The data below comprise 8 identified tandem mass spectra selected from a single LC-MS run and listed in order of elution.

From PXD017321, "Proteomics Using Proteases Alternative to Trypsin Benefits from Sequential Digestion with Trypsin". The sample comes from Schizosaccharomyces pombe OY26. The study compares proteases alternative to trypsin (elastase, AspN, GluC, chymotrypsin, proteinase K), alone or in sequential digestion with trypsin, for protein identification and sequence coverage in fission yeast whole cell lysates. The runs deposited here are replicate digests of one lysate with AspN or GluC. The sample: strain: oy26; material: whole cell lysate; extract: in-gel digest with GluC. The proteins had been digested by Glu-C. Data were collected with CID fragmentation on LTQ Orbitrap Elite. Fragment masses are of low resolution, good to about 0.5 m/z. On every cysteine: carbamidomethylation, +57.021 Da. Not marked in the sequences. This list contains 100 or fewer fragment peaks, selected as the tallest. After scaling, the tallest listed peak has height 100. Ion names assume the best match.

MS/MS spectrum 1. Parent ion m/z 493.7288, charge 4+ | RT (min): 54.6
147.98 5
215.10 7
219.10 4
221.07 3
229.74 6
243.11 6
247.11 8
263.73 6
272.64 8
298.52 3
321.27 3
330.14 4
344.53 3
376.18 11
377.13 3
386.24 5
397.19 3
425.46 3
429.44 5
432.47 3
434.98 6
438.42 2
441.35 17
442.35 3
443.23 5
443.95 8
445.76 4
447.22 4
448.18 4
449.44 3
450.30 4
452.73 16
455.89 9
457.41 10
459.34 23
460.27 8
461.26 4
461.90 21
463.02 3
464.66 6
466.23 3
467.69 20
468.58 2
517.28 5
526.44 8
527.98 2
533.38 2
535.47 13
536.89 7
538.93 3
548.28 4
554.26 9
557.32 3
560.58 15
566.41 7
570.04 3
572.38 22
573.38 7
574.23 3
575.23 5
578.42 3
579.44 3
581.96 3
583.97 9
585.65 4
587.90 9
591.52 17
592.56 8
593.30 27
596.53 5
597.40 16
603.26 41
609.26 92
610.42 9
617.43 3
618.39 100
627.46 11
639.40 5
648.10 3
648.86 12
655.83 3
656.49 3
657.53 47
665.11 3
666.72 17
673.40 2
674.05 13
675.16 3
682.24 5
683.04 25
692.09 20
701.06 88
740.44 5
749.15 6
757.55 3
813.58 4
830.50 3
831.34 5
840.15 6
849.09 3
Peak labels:
147.98 y1 +E
535.47 y8^2
657.53 y10^2 +ED
701.06 y11^2 +S
467.69 y11^3
459.34 b4
572.38 b5 +L
587.90 b10^2
609.26 b15^3
526.44 y8-H2O^2
583.97 y9-H2O^2
441.35 b4-H2O
554.26 b5-H2O
442.35 b4-H2O isotope
460.27 b4 isotope
573.38 b5 isotope
First choice: KWGSLSEDDRKTYEEE
ID confidence: confident
PTMs: none
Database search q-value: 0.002
Protein match: HMG box-containing protein C28F2.11 (SPBC28F2.11, Q9USU7)

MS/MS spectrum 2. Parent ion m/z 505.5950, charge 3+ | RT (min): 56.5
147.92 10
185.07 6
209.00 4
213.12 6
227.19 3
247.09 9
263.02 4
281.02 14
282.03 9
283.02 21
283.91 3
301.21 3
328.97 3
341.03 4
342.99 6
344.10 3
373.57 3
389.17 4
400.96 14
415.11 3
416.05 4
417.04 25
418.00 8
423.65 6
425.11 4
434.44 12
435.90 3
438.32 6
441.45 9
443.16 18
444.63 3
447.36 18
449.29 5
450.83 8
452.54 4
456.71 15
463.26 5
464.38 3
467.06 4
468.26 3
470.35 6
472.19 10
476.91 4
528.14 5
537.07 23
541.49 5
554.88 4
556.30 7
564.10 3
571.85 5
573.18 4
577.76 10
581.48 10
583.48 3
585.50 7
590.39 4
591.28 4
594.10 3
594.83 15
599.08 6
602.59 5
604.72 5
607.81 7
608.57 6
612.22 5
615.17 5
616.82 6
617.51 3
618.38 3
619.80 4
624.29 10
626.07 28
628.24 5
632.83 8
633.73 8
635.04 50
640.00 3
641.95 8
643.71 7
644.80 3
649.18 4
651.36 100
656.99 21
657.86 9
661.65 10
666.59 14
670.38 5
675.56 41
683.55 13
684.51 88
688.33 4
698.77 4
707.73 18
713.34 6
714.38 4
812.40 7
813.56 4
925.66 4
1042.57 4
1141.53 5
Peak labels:
147.92 y1 +E
247.09 y2 +V
389.17 y4 +AA
537.07 y10^2
227.19 b2 +[Acetyl]-PS
443.16 b4 +TD
556.30 b5 +L
812.40 b7 +KK
635.04 b12^2
456.71 b13^3 +V
626.07 b12-H2O^2
675.56 b13-H2O^2
684.51 b13^2 or b6
813.56 b7 isotope
First choice: [Acetyl]-PSTDLKKQADAAVE
ID confidence: confident
PTMs: acetylation on the N-terminus
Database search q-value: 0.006
Protein match: Polyadenylate-binding protein, cytoplasmic and nuclear (pab1, P31209)

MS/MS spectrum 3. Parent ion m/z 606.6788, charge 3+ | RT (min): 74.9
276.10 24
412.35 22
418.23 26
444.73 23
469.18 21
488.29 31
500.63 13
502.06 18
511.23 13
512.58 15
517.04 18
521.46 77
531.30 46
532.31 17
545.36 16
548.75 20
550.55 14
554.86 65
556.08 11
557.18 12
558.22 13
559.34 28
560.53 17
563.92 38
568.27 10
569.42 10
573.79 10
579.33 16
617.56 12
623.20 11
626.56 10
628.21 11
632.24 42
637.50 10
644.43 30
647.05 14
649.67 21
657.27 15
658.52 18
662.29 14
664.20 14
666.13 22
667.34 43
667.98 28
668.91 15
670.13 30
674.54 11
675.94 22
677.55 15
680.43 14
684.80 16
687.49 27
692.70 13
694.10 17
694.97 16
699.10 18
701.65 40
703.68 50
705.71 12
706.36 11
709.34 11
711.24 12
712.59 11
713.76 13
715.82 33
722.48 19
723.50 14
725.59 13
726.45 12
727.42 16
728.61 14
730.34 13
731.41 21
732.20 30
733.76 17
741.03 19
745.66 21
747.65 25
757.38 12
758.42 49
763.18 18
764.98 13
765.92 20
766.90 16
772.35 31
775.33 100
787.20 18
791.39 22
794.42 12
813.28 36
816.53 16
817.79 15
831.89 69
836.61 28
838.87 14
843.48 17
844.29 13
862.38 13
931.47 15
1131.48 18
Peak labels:
276.10 y2 +KE
488.29 y4 +VI
559.34 y5 +A
502.06 y9^2
667.34 y12^2 +TTE
731.41 y13^2 +K
775.33 y14^2 +S
831.89 y15^2 +L
554.86 y15^3
816.53 b8
931.47 b9 +D
666.13 b13^2
715.82 b14^2 +V
772.35 b15^2 +I
687.49 y6 or b7
1131.48 y10 or b11
First choice: GVLSKTTEDSLKAVIKE
ID confidence: confident
PTMs: none
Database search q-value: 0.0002
Protein match: ATP synthase subunit alpha, mitochondrial (atp1, P24487)

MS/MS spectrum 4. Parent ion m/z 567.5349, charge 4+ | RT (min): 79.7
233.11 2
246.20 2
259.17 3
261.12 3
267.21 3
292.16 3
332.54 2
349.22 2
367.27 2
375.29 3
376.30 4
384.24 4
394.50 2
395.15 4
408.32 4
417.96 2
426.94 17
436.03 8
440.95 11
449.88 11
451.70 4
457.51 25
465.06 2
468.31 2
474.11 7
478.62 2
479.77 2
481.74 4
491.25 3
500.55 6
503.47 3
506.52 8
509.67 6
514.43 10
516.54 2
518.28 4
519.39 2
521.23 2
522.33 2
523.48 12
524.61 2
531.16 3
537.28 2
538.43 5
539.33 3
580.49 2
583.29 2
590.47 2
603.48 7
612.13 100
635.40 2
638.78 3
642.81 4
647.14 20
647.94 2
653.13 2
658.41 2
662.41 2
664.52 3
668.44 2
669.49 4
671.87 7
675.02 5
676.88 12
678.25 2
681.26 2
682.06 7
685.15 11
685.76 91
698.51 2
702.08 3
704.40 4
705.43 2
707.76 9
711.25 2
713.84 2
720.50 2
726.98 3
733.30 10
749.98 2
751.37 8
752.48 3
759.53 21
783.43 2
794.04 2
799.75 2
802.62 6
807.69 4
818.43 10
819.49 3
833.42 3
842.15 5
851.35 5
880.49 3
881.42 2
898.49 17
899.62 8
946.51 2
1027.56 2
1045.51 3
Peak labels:
518.28 y4
647.14 y5 +E
704.40 y6 +G
818.43 y7 +N
612.13 y10^2 +LYK
685.76 y11^2 +F
457.51 y11^3
506.52 y12^3 +F
436.03 b5
751.37 b8 +MPS
898.49 b9 +F
449.88 b9^2
1045.51 b10 +F
523.48 b10^2
733.30 b8-H2O
514.43 b10-H2O^2
707.76 b19^3 or y18-H2O^3
752.48 b8 isotope
819.49 y7 isotope
899.62 b9 isotope
First choice: AGVHAMPSFFLYKNGEKIEE
ID confidence: confident
PTMs: none
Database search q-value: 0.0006
Protein match: Thioredoxin-1 (trx1, O14463)

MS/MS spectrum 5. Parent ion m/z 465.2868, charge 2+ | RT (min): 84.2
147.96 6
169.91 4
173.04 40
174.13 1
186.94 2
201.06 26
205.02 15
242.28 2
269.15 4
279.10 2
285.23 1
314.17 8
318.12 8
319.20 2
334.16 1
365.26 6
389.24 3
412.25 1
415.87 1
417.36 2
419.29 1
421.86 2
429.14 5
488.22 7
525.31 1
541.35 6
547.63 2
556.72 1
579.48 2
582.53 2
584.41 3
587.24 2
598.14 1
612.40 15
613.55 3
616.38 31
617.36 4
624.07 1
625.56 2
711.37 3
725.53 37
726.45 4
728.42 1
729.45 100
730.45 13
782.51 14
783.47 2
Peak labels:
147.96 y1 +E
205.02 y2 +G
318.12 y3 +L
389.24 y4 +A
488.22 y5 +V
616.38 y6 +K
729.45 y7 +L
365.26 y7^2
201.06 b2 +SL
314.17 b3 +L
541.35 b5 +KV
612.40 b6 +A
725.53 b7 +L
782.51 b8 +G
711.37 y7-H2O
173.04 a2
584.41 a6
613.55 b6 isotope
617.36 y6 isotope
726.45 b7 isotope
730.45 y7 isotope
783.47 b8 isotope
First choice: SLLKVALGE
ID confidence: confident
PTMs: none
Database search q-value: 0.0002
Protein match: Malate dehydrogenase, mitochondrial (MDH1, Q9Y7R8)

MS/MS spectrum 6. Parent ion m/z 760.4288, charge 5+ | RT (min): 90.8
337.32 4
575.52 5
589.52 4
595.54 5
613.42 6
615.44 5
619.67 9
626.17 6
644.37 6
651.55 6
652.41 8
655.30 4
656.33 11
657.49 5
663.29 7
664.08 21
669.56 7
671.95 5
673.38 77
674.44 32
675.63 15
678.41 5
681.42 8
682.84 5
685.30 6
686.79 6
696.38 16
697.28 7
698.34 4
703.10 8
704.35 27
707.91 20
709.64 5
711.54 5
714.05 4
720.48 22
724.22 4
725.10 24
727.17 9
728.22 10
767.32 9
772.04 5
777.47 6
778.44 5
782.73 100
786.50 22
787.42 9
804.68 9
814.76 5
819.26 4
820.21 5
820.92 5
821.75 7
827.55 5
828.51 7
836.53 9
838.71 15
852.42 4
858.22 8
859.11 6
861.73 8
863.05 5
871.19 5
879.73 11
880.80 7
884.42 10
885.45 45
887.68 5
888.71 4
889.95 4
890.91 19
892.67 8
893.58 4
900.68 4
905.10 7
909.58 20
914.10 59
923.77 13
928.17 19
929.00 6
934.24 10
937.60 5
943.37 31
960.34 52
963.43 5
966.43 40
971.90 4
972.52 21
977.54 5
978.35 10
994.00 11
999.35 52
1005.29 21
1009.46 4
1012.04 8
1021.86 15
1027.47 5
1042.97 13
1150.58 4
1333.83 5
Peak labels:
673.38 y6
786.50 y7 +I
885.45 y8 +V
879.73 y16^2
934.24 y28^3
892.67 b18^2
928.17 b19^2 +A
681.42 b21^3 +VS
804.68 b24^3 +WAI
1005.29 b30^3
656.33 y6-NH3
1012.04 b21-H2O^2
972.52 y9 or y18^2
657.49 y6-NH3 isotope
674.44 y6 isotope
787.42 y7 isotope
First choice: TIQKIAKSKGEGVTGATIAVSWAITRGTSVIPKSVNE
ID confidence: fairly confident
PTMs: none
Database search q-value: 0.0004
Protein match: Uncharacterized oxidoreductase C26F1.07 (SPAC26F1.07, Q10494)

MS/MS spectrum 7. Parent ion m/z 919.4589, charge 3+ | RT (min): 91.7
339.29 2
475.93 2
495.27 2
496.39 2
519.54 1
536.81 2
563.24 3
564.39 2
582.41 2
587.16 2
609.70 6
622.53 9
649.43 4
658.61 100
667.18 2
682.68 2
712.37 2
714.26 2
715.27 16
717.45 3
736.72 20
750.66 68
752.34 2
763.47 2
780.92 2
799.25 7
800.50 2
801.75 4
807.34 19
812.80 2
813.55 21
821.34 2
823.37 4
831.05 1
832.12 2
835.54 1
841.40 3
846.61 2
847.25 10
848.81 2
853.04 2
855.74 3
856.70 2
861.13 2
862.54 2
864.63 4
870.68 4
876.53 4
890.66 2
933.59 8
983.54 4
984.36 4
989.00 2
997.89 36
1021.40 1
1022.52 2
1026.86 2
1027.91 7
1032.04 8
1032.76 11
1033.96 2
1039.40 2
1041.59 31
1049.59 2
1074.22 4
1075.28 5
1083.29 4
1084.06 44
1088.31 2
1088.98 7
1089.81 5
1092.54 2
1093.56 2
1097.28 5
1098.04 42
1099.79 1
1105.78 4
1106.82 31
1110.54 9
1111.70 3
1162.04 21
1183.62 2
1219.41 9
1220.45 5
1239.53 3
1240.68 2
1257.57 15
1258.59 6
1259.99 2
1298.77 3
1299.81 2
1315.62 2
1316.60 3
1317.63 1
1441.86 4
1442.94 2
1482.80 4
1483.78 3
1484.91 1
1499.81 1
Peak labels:
563.24 y5
1257.57 y12
1441.86 y14 +IA
339.29 b3 +[Gln->pyro-Glu]-QVQ
658.61 b10^2
715.27 b11^2 +I
750.66 b12^2 +A
622.53 b16^3
997.89 b17^2 +E
1098.04 b19^2 +SL
1162.04 b20^2 +K
1219.41 b21^2 +D
813.55 b21^3
1032.04 b18-H2O^2
847.25 b14^2 or b22^3
1258.59 y12 isotope
1442.94 y14 isotope
First choice: [Gln->pyro-Glu]-QVQIWRRSYDIAPPNGESLKDTAE
ID confidence: confident
PTMs: cyclisation to pyroglutamate on the N-terminus
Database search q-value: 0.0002
Protein match: Phosphoglycerate mutase (gpm1, P36623)

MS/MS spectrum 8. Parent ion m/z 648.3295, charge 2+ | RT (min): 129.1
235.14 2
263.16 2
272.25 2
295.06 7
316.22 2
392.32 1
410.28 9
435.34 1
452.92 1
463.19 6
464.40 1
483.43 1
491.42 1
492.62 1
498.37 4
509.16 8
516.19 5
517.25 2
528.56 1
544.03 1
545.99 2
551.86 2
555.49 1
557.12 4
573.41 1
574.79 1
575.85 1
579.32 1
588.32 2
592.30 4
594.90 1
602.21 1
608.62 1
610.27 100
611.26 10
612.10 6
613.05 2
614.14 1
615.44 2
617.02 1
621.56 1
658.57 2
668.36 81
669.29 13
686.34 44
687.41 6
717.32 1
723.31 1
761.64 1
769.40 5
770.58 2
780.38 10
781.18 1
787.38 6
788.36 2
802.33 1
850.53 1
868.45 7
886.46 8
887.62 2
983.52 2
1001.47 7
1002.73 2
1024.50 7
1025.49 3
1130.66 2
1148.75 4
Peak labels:
295.06 y2 +FE
410.28 y3 +D
509.16 y4 +V
610.27 y5 +T
780.38 y7 +GL
1024.50 y9 +PF
272.25 b3 +LGT
516.19 b5 +PF
686.34 b7 +GL
787.38 b8 +T
886.46 b9 +V
1001.47 b10 +D
1148.75 b11 +F
592.30 y5-H2O
498.37 b5-H2O
668.36 b7-H2O
769.40 b8-H2O
868.45 b9-H2O
517.25 b5 isotope
611.26 y5 isotope
669.29 b7-H2O isotope
687.41 b7 isotope
770.58 b8-H2O isotope
781.18 y7 isotope
788.36 b8 isotope
887.62 b9 isotope
1025.49 y9 isotope
First choice: LGTPFGLTVDFE
ID confidence: confident
PTMs: none
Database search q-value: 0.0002
Protein match: Putative glycine--tRNA ligase (grs1, Q10179)